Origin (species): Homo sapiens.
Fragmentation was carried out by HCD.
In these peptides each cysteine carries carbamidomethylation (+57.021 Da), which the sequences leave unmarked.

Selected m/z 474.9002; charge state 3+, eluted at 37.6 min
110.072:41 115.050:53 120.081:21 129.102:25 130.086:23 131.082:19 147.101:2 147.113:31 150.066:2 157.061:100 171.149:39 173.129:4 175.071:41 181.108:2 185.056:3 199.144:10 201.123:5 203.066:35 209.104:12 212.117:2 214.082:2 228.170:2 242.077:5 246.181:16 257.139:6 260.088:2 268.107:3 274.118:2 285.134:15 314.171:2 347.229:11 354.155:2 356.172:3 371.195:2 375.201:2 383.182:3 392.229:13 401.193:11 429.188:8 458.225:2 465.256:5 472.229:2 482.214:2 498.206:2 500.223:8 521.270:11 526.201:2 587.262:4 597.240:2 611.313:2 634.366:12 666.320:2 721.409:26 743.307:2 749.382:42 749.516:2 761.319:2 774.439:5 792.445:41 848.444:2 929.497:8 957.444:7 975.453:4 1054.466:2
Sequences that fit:
* SDGSFHASSSLTVK: 0.99
Theoretical neutral mass: 1421.6787 Da
Error: +0.1 ppm
Share of listed intensity explained: 51%
Backbone bonds with an ion: 8 of 13
Protein: IgG receptor FcRn large subunit p51 (FCGRT, P55899)
Location: 253-266
Observed mass: 1421.679 Da
Order not shown by the fragments: S1-D2, S4-F5, S8-L11
Explained peaks: 110.072 [immonium H]; 120.081 [immonium F]; 129.102 [y1-H2O]; 130.086 [y1-NH3]; 147.113 [y1]; 173.129 [int. SL-CO]; 175.071 [a2]; 181.108 [int. HA-CO]; 185.056 [b2-H2O]; 201.123 [int. SL]; 203.066 [b2]; 209.104 [int. HA]; 228.170 [y2-H2O]; 242.077 [b3-H2O]; 246.181 [y2]; 257.139 [int. FH-CO]; 260.088 [b3]; 285.134 [int. FH]; 347.229 [y3]; 356.172 [int. FHA]; 429.188 [int. GSFH]; 465.256 [y9 2+]; 721.409 [y7]; 774.439 [y8-H2O]; 792.445 [y8]; 929.497 [y9]